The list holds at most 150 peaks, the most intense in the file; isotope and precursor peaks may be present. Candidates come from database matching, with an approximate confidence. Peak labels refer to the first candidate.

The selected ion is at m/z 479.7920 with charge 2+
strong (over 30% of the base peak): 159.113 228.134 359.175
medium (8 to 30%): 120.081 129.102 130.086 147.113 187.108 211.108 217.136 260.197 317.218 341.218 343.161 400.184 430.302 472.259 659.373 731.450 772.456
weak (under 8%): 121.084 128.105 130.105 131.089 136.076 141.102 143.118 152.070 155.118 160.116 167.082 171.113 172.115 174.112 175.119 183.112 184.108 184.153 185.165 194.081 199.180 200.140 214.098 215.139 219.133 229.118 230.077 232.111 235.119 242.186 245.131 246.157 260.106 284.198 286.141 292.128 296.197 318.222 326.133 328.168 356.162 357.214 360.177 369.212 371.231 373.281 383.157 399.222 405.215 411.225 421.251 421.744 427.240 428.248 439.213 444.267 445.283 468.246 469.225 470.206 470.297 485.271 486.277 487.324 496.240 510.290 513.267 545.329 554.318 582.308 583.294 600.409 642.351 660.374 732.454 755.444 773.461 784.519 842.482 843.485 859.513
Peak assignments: y1 +K 147.113, y2 +L 260.197, y3 +L 373.281, y4 +N 487.324, y5 +I 600.409, y6 +M 731.450, y7 +Q 859.513, b2 +VQ 228.134, b3 +M 359.175, b4 +I 472.259, y1-H2O 129.102, y1-NH3 130.086, y2-H2O 242.186, y4-NH3 470.297, y7-NH3 842.482, y7-NH3(2+) 421.744, b2-NH3 211.108, a2 200.140, a4 444.267, int. INL 341.218, y1-H2O M+1 130.105, y1-NH3 M+1 131.089, b3 M+1 360.177, y6 M+1 732.454, y7-NH3 M+1 843.485
Best match: VQMINLLK
Confidence: 99%
Could also be: none found
Mods: none; Monoisotopic mass: 957.5681 Da; Precursor error: +1.4 ppm; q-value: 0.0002; Precursor neutral mass: 957.569 Da
Probably mixed in: SVLNDLGIK (2+, m/z 479.78): b2 187.108, y3 317.218, y4 430.302, y5 545.329, y6 659.373, y7 772.456

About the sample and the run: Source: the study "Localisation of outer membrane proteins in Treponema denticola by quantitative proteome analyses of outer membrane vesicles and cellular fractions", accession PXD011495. Sample species: Treponema denticola ATCC 35405. Sample details: strain: ATCC 35405. The proteins had been digested by trypsin. Instrument for these spectra: Q Exactive.